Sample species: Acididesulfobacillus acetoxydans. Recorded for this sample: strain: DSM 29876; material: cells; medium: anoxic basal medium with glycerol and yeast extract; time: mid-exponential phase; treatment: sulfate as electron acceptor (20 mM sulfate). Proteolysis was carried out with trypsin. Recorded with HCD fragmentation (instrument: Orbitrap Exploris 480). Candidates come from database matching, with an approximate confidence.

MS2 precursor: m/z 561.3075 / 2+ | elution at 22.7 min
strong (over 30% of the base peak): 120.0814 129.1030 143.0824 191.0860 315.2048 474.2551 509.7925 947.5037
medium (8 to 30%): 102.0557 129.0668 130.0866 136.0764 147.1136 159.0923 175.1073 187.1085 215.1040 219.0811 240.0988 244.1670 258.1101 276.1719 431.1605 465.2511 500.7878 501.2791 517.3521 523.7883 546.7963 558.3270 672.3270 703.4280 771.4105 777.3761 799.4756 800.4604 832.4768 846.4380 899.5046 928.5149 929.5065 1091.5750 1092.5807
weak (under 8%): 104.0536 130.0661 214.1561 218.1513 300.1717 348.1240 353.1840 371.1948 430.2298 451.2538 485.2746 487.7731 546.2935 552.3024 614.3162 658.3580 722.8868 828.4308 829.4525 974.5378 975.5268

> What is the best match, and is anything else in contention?
FKKLWEDVG - 0.99

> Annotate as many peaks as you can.
m/z 102.0557: imm. E
m/z 120.0814: imm. F
m/z 159.0923: imm. W
m/z 175.1073: y2
m/z 276.1719: b2
m/z 431.1605: internal WED
m/z 465.2511: b7-H2O^2
m/z 474.2551: b7^2
m/z 487.7731: y8^2
m/z 517.3521: b4
m/z 523.7883: b8^2
m/z 552.3024: p-H2O^2
m/z 703.4280: b5
m/z 828.4308: y7-H2O
m/z 832.4768: b6
m/z 846.4380: y7
m/z 947.5037: b7
m/z 974.5378: y8
Likely co-fragmented peptide: SMEQIYEGAIKDPAK, 3+, precursor 560.62. Ions: y1 147.1136, y2 218.1513, b2 219.0811, y3 315.2048, b3 348.1240, y4 430.2298, y5 558.3270, y8 799.4756, y9 928.5149, y10 1091.5750